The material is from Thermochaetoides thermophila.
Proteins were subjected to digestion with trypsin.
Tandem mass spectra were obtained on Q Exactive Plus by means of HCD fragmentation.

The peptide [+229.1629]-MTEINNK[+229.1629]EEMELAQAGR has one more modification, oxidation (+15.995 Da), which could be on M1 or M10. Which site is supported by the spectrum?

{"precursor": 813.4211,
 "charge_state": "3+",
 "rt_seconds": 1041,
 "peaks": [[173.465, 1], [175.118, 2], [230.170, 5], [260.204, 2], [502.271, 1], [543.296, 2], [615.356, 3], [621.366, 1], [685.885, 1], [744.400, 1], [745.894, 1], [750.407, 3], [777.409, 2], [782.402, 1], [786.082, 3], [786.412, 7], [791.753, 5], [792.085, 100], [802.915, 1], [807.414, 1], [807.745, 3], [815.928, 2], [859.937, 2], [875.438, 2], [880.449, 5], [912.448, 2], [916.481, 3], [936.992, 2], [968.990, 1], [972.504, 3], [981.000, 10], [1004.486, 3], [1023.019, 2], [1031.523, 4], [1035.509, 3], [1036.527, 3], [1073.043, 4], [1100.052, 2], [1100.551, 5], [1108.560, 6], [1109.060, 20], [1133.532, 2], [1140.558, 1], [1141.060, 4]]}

It sits on M1: [+229.1629]-M[+15.9949]TEINNK[+229.1629]EEMELAQAGR. Ion(s) y15++ at 981.000, y9 at 1004.486 and y16++ at 1031.523: match for M1, no match for M10.

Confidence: 99%
Identified fragments: y1 175.12; cleaved tag 230.17; y5 502.27; b3-CH4SO 543.30; y6 615.36; y7 744.40; y11++ 745.89; b9++ 782.40; precursor-CH4SO+++ 792.09; y12++ 802.92; precursor-H2O+++ 807.41; precursor-NH3+++ 807.75; y13++ 859.94; y8 875.44; b11++ 912.45; y14++ 916.48; b12++ 968.99; y15++ 981.00; y9 1004.49; y16-NH3++ 1023.02; y16++ 1031.52; y10 1133.53